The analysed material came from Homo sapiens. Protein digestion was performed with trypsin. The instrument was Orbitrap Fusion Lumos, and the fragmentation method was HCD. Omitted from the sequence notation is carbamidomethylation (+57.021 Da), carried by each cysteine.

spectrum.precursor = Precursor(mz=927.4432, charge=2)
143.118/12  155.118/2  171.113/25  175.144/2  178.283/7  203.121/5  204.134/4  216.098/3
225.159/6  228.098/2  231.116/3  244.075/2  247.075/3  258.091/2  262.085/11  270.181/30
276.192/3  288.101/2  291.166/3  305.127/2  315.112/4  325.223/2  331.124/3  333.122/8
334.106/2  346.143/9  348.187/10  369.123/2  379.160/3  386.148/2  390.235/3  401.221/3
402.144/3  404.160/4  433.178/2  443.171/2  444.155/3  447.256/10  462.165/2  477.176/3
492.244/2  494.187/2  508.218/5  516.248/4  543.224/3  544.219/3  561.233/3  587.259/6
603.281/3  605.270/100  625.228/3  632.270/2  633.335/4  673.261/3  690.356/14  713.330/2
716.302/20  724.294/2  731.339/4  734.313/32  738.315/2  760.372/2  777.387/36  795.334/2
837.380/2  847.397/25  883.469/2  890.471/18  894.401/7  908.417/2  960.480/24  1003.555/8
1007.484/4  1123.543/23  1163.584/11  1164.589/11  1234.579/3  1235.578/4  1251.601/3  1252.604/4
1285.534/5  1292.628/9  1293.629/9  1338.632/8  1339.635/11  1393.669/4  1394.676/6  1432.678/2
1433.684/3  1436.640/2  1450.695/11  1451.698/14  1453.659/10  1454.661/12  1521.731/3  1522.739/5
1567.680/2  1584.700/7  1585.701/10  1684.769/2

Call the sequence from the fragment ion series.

The precursor ion at m/z 927.4432 carries charge 2+, so its neutral mass is 1852.872 Da.

The y ions, taken from the C-terminus, build up from water plus a proton (19.018):
y2 204.134: +185.116 = a gap, perhaps G + K
y3 291.166: +87.032 = S
y4 348.187: +57.021 = G
y5 508.218: +160.031 = C(+57.02)
y6 605.270: +97.052 = P
y7 734.313: +129.043 = E
y8 847.397: +113.084 = L/I
y9 960.480: +113.083 = L/I
y10 1123.543: +163.063 = Y
y11 1251.601: +128.058 = Q
y12 1338.632: +87.031 = S
y13 1453.659: +115.027 = D
y14 1584.700: +131.041 = M
MH+ exceeds the last y ion by 269.18, corresponding to a gap, perhaps L/I + R

Series: b; read from: N-terminus; start: a proton (1.007):
b2 171.113: +170.106 = a gap, perhaps A + V, or G + L/I
b3 270.181: +99.068 = V
b4 401.221: +131.040 = M
b5 516.248: +115.027 = D
b6 603.281: +87.033 = S
b7 731.339: +128.058 = Q
b8 894.401: +163.062 = Y
b9 1007.484: +113.083 = L/I

Together the steps give [170.106]VMDSQYLLEPCGS[185.116], with each open stretch written as its mass. L is written for L/I.

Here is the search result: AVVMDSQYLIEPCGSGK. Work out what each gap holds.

AV accounts for the 170.106 gap (calc. 170.106).
GK accounts for the 185.116 gap (calc. 185.116).
Peptide mass: 1852.870 Da (calculated).

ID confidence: 0.99
Fragment annotation:
143.118,a2
171.113,b2
203.121,VM-CO internal
204.134,y2
216.098,SQ internal
231.116,VM internal
247.075,MD internal
258.091,PC internal
270.181,b3
291.166,y3
315.112,PCG internal
331.124,DSQ internal
334.106,MDS internal
346.143,VMD internal
348.187,y4
379.160,SQY internal
390.235,YLI internal
401.221,b4
402.144,PCGS internal
444.155,EPCG internal
462.165,MDSQ internal
492.244,SQYL internal
494.187,DSQY internal
508.218,y5
516.248,b5
587.259,y6-H2O
603.281,b6
605.270,y6
713.330,b7-H2O
716.302,y7-H2O
731.339,b7
734.313,y7
847.397,y8
894.401,b8
960.480,y9
1007.484,b9
1123.543,y10
1234.579,y11-NH3
1235.578,y11-NH3 M+1
1251.601,y11
1252.604,y11 M+1
1338.632,y12
1339.635,y12 M+1
1436.640,y13-NH3
1453.659,y13
1454.661,y13 M+1
1567.680,y14-NH3
1584.700,y14
1585.701,y14 M+1